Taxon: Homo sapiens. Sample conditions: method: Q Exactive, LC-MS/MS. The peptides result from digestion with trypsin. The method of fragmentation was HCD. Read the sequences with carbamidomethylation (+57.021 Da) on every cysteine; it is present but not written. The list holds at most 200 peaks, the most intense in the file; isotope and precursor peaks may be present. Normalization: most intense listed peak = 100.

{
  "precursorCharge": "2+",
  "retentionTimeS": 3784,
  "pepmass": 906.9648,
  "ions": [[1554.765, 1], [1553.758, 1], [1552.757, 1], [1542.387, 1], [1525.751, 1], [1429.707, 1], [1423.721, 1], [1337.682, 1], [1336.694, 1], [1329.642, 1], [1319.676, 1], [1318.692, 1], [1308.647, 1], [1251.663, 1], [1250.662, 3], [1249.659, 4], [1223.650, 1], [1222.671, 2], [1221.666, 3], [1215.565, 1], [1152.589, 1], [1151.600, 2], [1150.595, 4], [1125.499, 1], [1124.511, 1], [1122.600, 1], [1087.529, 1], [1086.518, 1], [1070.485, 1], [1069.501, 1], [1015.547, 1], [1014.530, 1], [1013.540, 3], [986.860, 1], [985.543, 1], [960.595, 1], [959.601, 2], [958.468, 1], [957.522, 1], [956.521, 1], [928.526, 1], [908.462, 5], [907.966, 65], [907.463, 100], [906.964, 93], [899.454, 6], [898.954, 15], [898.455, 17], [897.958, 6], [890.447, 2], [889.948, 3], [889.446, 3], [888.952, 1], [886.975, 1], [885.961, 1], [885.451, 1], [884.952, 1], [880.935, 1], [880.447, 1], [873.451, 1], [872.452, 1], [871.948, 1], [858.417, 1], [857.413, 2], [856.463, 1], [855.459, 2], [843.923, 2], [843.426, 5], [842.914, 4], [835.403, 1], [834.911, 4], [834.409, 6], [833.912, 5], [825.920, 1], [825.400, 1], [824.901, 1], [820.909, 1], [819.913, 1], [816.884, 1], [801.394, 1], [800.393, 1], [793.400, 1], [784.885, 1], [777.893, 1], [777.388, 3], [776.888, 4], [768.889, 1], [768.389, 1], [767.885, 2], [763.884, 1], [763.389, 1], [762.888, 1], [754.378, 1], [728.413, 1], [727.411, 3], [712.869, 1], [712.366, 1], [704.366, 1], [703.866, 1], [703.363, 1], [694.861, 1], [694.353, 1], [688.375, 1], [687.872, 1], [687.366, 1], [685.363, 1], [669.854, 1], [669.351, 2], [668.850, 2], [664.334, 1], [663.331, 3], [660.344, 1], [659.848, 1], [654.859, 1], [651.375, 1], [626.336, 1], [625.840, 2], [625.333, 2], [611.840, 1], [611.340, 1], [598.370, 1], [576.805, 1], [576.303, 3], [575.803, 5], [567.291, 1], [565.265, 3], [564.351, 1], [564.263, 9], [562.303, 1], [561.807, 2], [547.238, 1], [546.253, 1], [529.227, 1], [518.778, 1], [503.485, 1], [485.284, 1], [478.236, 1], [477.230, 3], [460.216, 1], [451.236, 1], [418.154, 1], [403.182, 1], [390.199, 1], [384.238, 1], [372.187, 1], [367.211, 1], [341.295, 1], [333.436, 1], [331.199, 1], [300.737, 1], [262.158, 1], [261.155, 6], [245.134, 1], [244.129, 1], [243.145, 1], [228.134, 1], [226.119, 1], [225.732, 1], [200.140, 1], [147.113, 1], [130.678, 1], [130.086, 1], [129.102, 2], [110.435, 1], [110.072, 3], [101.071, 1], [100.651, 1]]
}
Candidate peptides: {"NLRTLEQTGHVSSENK": "very strong"}
Backbone bonds with an ion: 14 of 15
Protein: Ras GTPase-activating-like protein IQGAP2 (IQGAP2, Q13576)
Location: 1377-1392
Taxon: Homo sapiens
Neutral mass: 1811.915 Da
Stretches of unproven order: N1-L2
Annotated peaks:
- 147.11: y1 +K
- 261.16: y2 +N
- 390.20: y3 +E
- 477.23: y4 +S
- 564.26: y5 +S
- 663.33: y6 +V
- 800.39: y7 +H
- 857.41: y8 +G
- 958.47: y9 +T
- 1086.52: y10 +Q
- 1215.57: y11 +E
- 1429.71: y13 +TL
- 793.40: y14^2+ +R
- 228.13: b2 +NL
- 384.24: b3 +R
- 485.28: b4 +T
- 598.37: b5 +L
- 727.41: b6 +E
- 855.46: b7 +Q
- 956.52: b8 +T
- 1013.54: b9 +G
- 1150.60: b10 +H
- 575.80: b10^2+
- 1249.66: b11 +V
- 625.33: b11^2+
- 1336.69: b12 +S
- 668.85: b12^2+
- 1423.72: b13 +S
- 712.37: b13^2+
- 1552.76: b14 +E
- 776.89: b14^2+
- 833.91: b15^2+ +N
- 129.10: y1-18
- 130.09: y1-17
- 243.15: y2-18
- 244.13: y2-17
- 372.19: y3-18
- 546.25: y5-18
- 547.24: y5-17
- 1069.50: y10-17
- 784.89: y14-17^2+
- 367.21: b3-17
- 567.29: b10-17^2+
- 1318.69: b12-18
- 1319.68: b12-17
- 659.85: b12-18^2+
- 703.36: b13-18^2+
- 767.89: b14-18^2+
- 824.90: b15-18^2+
- 825.40: b15-17^2+
- 200.14: a2
- 928.53: a8
- 985.54: a9
- 1122.60: a10
- 1221.67: a11
- 897.96: precursor-18^2+
- 898.46: precursor-17^2+
- 906.96: precursor^2+
- 403.18: internal VSSE
- 101.07: Q immonium
- 110.07: H immonium
- 245.13: y2-17 iso1
- 262.16: y2 iso1
- 478.24: y4 iso1
- 565.27: y5 iso1
- 576.30: b10^2+ iso1
- 576.81: b10^2+ iso2
- 625.84: b11^2+ iso1
- 626.34: b11^2+ iso2
- 664.33: y6 iso1
- 669.35: b12^2+ iso1
- 669.85: b12^2+ iso2
- 703.87: b13-18^2+ iso1
- 704.37: b13-18^2+ iso2
- 712.87: b13^2+ iso1
- 728.41: b6 iso1
- 768.39: b14-18^2+ iso1
- 768.89: b14-18^2+ iso2
- 777.39: b14^2+ iso1
- 777.89: b14^2+ iso2
- 801.39: y7 iso1
- 834.41: b15^2+ iso1
- 834.91: b15^2+ iso2
- 856.46: b7 iso1
- 858.42: y8 iso1
- 898.95: precursor-17^2+ iso1
- 899.45: precursor-17^2+ iso2
- 907.46: precursor^2+ iso1
- 907.97: precursor^2+ iso2
- 908.46: precursor^2+ iso3
- 957.52: b8 iso1
- 1087.53: y10 iso1
- 1151.60: b10 iso1
- 1222.67: a11 iso1
- 1250.66: b11 iso1
- 1251.66: b11 iso2
- 1553.76: b14 iso1
- 1554.77: b14 iso2